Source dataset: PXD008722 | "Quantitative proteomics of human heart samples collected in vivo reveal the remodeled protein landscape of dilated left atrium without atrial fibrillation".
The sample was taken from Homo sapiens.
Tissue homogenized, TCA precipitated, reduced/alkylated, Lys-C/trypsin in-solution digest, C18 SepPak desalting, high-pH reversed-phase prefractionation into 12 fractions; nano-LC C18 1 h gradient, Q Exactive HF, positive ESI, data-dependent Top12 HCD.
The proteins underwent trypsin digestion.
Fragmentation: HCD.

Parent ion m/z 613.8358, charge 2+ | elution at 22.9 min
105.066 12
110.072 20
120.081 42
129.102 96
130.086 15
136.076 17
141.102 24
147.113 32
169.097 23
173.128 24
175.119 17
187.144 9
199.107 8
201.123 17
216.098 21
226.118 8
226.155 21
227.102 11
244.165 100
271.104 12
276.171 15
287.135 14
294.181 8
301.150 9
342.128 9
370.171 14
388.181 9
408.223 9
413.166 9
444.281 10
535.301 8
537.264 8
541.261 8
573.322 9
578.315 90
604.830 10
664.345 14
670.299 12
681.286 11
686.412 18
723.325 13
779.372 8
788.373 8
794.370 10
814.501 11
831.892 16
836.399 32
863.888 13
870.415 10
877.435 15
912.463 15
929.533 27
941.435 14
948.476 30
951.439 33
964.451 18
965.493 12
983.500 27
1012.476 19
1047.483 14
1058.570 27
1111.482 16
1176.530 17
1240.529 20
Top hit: APEDKIESLPK
Confidence: almost certain, 99%
Source protein: Very large A-kinase anchor protein (CRYBG3, Q68DQ2) | Residues: 547-557 | Observed mass: 1225.657 Da | Order not shown by the fragments: none
Identified fragments:
147.113: y1
244.165: y2
444.281: y4
573.322: y5
686.412: y6
814.501: y7
929.533: y8
1058.570: y9
578.315: y10^2+
169.097: b2
413.166: b4
541.261: b5
870.415: b8
983.500: b9
129.102: y1-18
130.086: y1-17
226.155: y2-18
965.493: b9-18
141.102: a2
604.830: p-18^2+
342.128: internal PED